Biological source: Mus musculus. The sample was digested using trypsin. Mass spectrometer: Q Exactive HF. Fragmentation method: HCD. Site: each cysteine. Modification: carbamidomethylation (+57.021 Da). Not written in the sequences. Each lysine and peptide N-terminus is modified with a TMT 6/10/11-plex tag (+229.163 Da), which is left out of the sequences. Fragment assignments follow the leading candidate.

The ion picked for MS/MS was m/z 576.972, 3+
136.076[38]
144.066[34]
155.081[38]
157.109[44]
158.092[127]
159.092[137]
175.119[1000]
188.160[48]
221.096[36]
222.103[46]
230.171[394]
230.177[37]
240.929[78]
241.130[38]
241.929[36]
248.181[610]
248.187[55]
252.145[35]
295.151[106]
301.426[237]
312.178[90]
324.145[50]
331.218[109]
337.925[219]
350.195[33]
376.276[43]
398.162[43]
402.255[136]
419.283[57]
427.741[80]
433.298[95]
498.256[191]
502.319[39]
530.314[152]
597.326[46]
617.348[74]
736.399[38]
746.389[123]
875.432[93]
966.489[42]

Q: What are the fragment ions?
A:
175.119	y1
312.178	y2
498.256	y3
597.326	y4
427.741	y6(2+)
331.218	b1
402.255	b2
530.314	b3
617.348	b4
746.389	b5
875.432	b6
157.109	y1-H2O
158.092	y1-NH3
295.151	y2-NH3
736.399	y5-NH3
966.489	y7-NH3
502.319	a3
324.145	internal-WH
159.092	Imm-W
230.171	whole tag

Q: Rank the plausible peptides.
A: TAQSEETRVWHR (secure, 99%)

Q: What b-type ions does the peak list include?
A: b1, b2, b3, b4, b5 and b6.

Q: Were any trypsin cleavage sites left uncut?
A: It contains 1, located after R8.